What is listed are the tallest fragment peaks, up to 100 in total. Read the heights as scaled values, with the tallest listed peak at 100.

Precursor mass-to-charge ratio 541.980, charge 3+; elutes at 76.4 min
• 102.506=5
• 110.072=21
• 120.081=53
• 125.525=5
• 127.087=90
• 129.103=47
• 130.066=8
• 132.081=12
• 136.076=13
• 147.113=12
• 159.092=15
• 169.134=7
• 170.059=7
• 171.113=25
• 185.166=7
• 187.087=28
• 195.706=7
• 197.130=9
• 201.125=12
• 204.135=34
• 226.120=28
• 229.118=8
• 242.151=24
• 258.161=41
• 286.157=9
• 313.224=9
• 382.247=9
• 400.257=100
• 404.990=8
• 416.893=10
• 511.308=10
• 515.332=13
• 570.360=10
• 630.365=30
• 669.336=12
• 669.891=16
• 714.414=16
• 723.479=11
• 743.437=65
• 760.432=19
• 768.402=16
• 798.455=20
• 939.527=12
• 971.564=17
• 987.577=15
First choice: VWPQKDFPLLPVGK
Confidence: high, 90%
Modified residues: none; Calculated mass: 1622.9184 Da; Explained intensity: 37%; Observed mass: 1622.918 Da; Order not fixed by the main ion series: V1-W2, P3-F7, P8-L10, P11-V12
Ion assignments: imm F = 120.081, y1-H2O = 129.103, y1 = 147.113, imm W = 159.092, y2 = 204.135, a2 = 258.161, b2 = 286.157, y4-H2O = 382.247, y4 = 400.257, y12++ = 669.891, y7 = 723.479

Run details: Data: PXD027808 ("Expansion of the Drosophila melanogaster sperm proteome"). The sample material stems from Drosophila melanogaster. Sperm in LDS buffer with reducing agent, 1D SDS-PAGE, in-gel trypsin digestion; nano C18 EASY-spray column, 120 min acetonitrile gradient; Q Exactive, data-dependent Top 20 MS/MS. Sample details: strain: w1118; material: sperm from seminal vesicles; time: 7 days old; medium: cornmeal medium. Enzyme: trypsin. Instrument used: Q Exactive.